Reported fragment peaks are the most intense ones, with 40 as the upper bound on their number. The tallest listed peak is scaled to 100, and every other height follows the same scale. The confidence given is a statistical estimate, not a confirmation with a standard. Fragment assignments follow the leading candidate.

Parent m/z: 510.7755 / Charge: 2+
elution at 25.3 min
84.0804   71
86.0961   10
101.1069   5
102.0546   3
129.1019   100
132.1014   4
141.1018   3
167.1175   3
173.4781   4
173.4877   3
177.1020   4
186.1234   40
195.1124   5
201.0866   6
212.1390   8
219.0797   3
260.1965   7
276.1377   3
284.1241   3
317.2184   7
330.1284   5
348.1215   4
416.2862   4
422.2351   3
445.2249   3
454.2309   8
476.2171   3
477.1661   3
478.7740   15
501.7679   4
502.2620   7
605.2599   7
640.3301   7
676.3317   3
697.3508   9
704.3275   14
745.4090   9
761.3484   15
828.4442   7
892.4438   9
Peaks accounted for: 132.1014 is y1 +L, 260.1965 is y2 +K, 317.2184 is y3 +G, 416.2862 is y4 +V, 745.4090 is y7 +AEE, 892.4438 is y8 +M(ox), 276.1377 is b2 +KM(ox), 476.2171 is b4 +AE, 605.2599 is b5 +E, 704.3275 is b6 +V, 761.3484 is b7 +G, 445.2249 is b8++ +K, 828.4442 is y8-CH4SO, 212.1390 is b2-CH4SO, 640.3301 is b6-CH4SO, 697.3508 is b7-CH4SO, 101.1069 is a1, 676.3317 is a6, 478.7740 is precursor-CH4SO++, 501.7679 is precursor-H2O++, 502.2620 is precursor-NH3++, 330.1284 is int(AEE), 348.1215 is int(M(ox)AE), 477.1661 is int(M(ox)AEE), 84.0804 is imm K-NH3, 86.0961 is imm L/I, 102.0546 is imm E
Hits: {"KM(ox)AEEVGKL": "99%"}
Modified residues: oxidation on M2
Formula: C43H77N11O15S
Matched intensity: 57%
Backbone bonds with an ion: 7 of 8
Source protein: Centromere protein F (CENPF, P49454)
Species: Homo sapiens
Residues the ladder does not order: A3-E4

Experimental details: Sample from Homo sapiens. Sample conditions: run type: fraction series; strain: SK-N-MC expressing HLA-A*02:01; material: cells; health: Ewing sarcoma; treatment: interferon gamma; dose: 100 IU/mL; time: 24 h; extract: HLA class I peptides (bb7.2 immunoprecipitation); fraction: 5. These are peptides measured without any protease digest. MS/MS on Orbitrap Fusion, fragmentation by HCD.